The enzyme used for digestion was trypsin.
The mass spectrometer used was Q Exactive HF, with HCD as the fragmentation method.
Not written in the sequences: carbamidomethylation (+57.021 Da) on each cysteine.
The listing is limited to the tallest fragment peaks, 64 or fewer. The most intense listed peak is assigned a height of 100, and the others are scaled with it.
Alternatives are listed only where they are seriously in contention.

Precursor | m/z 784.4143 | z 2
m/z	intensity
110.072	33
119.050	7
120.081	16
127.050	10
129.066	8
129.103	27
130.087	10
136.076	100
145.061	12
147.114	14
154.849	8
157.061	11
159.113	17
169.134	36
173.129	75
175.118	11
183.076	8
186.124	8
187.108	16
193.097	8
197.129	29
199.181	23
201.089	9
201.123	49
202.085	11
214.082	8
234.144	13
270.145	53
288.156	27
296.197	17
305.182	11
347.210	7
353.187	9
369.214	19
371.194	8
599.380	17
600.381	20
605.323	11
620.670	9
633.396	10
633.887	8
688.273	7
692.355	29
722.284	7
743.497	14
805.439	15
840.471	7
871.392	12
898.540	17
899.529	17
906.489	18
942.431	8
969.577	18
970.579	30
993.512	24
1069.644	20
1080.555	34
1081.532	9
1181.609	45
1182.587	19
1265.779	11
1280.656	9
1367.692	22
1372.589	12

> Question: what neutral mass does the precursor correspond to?
By the relation M = (m/z − 1.00728) × 2, M is 1566.814 Da.

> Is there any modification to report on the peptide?
No, none to report.

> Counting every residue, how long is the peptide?
Peptide length = 16 residues.

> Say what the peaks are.
129.103 is y1-H2O+; 130.087 is y1-NH3+; 147.114 is y1+; 173.129 is a2+; 201.123 is b2+; 234.144 is y2+; 270.145 is b3-H2O+; 288.156 is b3+; 305.182 is y3+; 369.214 is b4-H2O+; 605.323 is y6+; 692.355 is y7+; 805.439 is y8+; 906.489 is y9+; 993.512 is y10+; 1080.555 is y11+; 1181.609 is y12+; 1280.656 is y13+; 1367.692 is y14+

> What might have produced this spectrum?
TVSVTSSTISSNVASK 0.99

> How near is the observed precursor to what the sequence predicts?
+2.5 ppm, based on a calculated m/z of 784.4123.

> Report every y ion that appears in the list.
y1, y2, y3, y6, y7, y8, y9, y10, y11, y12, y13 and y14.